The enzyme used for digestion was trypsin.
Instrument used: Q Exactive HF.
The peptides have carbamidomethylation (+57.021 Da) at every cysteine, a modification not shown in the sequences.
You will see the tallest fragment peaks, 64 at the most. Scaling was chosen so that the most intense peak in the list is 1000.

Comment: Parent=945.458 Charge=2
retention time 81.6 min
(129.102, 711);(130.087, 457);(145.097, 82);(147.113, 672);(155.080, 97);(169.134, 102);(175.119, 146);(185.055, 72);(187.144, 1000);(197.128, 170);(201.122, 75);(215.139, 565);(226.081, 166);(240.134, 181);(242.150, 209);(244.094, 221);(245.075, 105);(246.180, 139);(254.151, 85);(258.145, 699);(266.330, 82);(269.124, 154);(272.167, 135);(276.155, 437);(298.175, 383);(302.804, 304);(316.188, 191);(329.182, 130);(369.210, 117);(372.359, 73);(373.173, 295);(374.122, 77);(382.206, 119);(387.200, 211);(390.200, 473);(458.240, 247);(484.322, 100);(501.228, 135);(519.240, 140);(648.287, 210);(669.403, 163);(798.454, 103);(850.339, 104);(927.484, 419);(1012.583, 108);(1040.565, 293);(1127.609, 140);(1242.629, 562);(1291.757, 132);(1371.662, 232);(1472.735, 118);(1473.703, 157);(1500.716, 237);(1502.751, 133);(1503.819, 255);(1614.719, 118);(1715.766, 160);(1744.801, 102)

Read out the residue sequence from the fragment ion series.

Precursor m/z 945.458, charge 2+, neutral mass 1888.901 Da.

Stepping through the y ions from the C-terminus, beginning from water plus a proton (19.018):
y1 147.113: +128.095 = K
y2 276.155: +129.042 = E
y3 390.200: +114.045 = N
y4 519.240: +129.040 = E
y5 648.287: +129.047 = E
y7 850.339: +202.052 = maybe D + S; order not shown
Interval from the last y ion to the full peptide (MH+): 1039.57 = a gap of unknown composition

b ions, from the N-terminus, starting at a proton (1.007):
b 242.150: +241.143 = maybe L/I + Q; order not shown
b 329.182: +87.032 = S
b 669.403: +340.221 = a gap of unknown composition
b 798.454: +129.051 = E
b 927.484: +129.030 = E
b 1040.565: +113.081 = L/I
b 1127.609: +87.044 = S
b 1242.629: +115.020 = D
b 1371.662: +129.033 = E
b 1500.716: +129.054 = E
Between the last b ion and the whole peptide (MH+ - H2O): 371.18 = a gap of unknown composition

So far the sequence reads <241.143>S<340.221>EELSDEENEK, with masses in place of the unread parts. Each L may be isoleucine.

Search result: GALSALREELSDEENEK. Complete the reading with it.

The gap of 241.143 is GAL, calculated 241.143.
The gap of 340.221 is ALR, calculated 340.222.
Peptide mass: 1888.901 Da (calculated).

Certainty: 0.99
Peak labels: 147.11 -> y1, 276.16 -> y2, 390.20 -> y3, 519.24 -> y4, 648.29 -> y5, 850.34 -> y7, 242.15 -> b3, 329.18 -> b4, 669.40 -> b7, 798.45 -> b8, 927.48 -> b9, 1040.57 -> b10, 1127.61 -> b11, 1242.63 -> b12, 1371.66 -> b13, 1500.72 -> b14, 129.10 -> y1-H2O, 130.09 -> y1-NH3, 258.15 -> y2-H2O, 373.17 -> y3-NH3, 501.23 -> y4-H2O, 1744.80 -> y15-NH3, 382.21 -> b5-H2O, 1012.58 -> a10, 201.12 -> int(LS), 226.08 -> int(EN-H2O), 244.09 -> int(EN), 245.08 -> int(DE), 374.12 -> int(DEE)